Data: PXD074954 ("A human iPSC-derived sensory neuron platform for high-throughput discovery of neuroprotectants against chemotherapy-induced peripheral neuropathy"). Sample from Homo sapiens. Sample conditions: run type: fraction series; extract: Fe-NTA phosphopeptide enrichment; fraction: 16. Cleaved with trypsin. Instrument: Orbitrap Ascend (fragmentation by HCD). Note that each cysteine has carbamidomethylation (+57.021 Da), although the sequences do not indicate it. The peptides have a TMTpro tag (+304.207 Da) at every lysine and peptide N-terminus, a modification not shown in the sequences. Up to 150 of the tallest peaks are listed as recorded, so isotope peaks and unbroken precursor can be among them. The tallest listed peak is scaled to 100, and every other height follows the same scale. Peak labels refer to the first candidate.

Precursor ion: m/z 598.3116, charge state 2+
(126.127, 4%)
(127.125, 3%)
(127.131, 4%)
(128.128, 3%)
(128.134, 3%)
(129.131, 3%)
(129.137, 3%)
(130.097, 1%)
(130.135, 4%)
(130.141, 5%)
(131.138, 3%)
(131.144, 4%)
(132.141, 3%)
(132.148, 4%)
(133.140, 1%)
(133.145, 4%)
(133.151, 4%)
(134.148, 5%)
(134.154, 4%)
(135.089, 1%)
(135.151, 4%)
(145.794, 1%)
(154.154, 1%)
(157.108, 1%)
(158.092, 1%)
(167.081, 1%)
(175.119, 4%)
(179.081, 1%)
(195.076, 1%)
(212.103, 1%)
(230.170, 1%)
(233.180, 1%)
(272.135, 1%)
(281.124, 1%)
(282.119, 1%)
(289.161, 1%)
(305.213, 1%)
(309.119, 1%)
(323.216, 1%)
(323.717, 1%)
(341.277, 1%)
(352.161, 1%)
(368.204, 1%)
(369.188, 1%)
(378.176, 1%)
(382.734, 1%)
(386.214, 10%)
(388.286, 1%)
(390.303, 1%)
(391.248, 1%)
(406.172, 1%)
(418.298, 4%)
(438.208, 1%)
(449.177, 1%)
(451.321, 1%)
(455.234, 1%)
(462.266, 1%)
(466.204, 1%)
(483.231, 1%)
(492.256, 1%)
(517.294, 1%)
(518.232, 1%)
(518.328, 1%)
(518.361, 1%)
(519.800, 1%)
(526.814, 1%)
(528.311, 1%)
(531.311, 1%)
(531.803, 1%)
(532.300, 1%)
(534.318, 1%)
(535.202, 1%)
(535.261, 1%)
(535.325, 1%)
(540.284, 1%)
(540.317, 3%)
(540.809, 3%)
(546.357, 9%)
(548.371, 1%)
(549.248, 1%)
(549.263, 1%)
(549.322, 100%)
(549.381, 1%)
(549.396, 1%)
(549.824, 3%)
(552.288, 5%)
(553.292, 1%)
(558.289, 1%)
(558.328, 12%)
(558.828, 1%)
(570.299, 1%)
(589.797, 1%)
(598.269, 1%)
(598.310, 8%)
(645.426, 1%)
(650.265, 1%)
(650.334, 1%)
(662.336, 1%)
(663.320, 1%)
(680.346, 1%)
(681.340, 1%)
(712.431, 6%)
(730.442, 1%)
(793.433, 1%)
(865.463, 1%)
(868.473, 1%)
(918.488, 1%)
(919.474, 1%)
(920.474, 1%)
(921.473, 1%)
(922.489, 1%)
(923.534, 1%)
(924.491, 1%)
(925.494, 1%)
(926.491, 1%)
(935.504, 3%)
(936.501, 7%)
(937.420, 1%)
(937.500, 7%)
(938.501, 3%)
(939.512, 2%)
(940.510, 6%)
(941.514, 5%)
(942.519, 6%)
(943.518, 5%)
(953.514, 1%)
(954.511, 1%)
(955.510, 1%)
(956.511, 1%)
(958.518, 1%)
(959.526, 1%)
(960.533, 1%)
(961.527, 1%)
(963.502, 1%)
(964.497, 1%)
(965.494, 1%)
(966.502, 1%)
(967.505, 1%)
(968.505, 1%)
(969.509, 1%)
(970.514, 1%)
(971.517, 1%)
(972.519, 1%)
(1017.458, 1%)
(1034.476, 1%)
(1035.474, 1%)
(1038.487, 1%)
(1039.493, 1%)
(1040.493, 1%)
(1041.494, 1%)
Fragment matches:
- prec-H3PO4(2+), 549.322
- y3, 386.214
- b2, 546.357
- prec(2+), 598.310
- b4-H3PO4, 712.431
- reporter, 130.141
- y5-H3PO4, 552.288
- reporter, 134.148
- reporter, 126.127
- reporter, 134.154
- reporter, 135.151
- b1, 418.298
- reporter, 130.135
- y1, 175.119
- reporter, 131.144
- reporter, 132.148
- reporter, 133.151
- reporter, 133.145
- reporter, 127.131
- reporter, 128.128
- reporter, 129.131
- reporter, 129.137
- reporter, 128.134
- reporter, 132.141
- reporter, 131.138
- prec-H3PO4(2+)+i, 549.824
- reporter, 127.125
- y6-H3PO4, 680.346
- y3-NH3, 369.188
- y5, 650.265
- a1, 390.303
- whole tag, 305.213
- a2, 518.361
- y2-NH3, 272.135
- b6-H3PO4, 923.534
- y1-NH3, 158.092
- prec-NH3(2+), 589.797
- y3-H2O, 368.204
- y1-H2O, 157.108
- y4-H2O, 535.202
- y4-H3PO4, 455.234
- y5-H3PO4+i, 553.292
- int. PN, 212.103
- y2, 289.161
- reporter, 133.140
Candidates:
1. LQPS(ph)PNR (prob. 99%)
Monoisotopic mass: 1194.6083 Da
Precursor mass error: +0.3 ppm
Share of listed intensity explained: 69%
Cleavages seen: 5 of 6
Source protein: Arf-GAP with SH3 domain, ANK repeat and PH domain-containing protein 2 (ASAP2, O43150)
Residues: 709-715
Precursor neutral mass: 1194.609 Da